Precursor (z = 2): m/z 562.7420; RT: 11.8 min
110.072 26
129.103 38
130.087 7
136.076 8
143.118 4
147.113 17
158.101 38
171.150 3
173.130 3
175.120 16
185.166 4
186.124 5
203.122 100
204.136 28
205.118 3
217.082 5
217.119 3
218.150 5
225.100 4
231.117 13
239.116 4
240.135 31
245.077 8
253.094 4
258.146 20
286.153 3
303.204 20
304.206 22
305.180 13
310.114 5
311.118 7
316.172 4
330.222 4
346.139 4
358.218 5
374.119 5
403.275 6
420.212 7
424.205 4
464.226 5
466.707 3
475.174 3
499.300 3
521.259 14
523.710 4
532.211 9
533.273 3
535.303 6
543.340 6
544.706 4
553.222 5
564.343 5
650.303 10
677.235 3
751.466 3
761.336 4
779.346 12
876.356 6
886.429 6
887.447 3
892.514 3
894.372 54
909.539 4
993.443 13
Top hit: MVDEETDSAK [0.99]
Elemental formula: C44H73N11O21S | Precursor error: -0.8 ppm | Intensity explained: 48% | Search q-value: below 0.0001 | Residues the ladder does not order: none
Marked peaks:
110.072 26 n/a
129.103 38 y(1)-H2O
130.087 7 y(1)-NH3
136.076 8 n/a
143.118 4 n/a
147.113 17 y(1)
158.101 38 n/a
171.150 3 n/a
173.130 3 n/a
175.120 16 n/a
185.166 4 n/a
186.124 5 n/a
203.122 100 a(2)
204.136 28 n/a
205.118 3 n/a
217.082 5 TD internal
217.119 3 n/a
218.150 5 y(2)
225.100 4 n/a
231.117 13 b(2)
239.116 4 n/a
240.135 31 n/a
245.077 8 DE internal
253.094 4 n/a
258.146 20 n/a
286.153 3 n/a
303.204 20 n/a
304.206 22 n/a
305.180 13 y(3)
310.114 5 n/a
311.118 7 n/a
316.172 4 n/a
330.222 4 n/a
346.139 4 b(3)
358.218 5 n/a
374.119 5 DEE internal
403.275 6 n/a
420.212 7 y(4)
424.205 4 n/a
464.226 5 n/a
466.707 3 n/a
475.174 3 n/a
499.300 3 n/a
521.259 14 y(5)
523.710 4 n/a
532.211 9 n/a
533.273 3 n/a
535.303 6 n/a
543.340 6 n/a
544.706 4 n/a
553.222 5 n/a
564.343 5 n/a
650.303 10 y(6)
677.235 3 n/a
751.466 3 n/a
761.336 4 y(7)-H2O
779.346 12 y(7)
876.356 6 y(8)-H2O
886.429 6 n/a
887.447 3 n/a
892.514 3 n/a
894.372 54 y(8)
909.539 4 n/a
993.443 13 y(9)

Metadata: The protease here was trypsin. For these spectra the fragmentation method was HCD.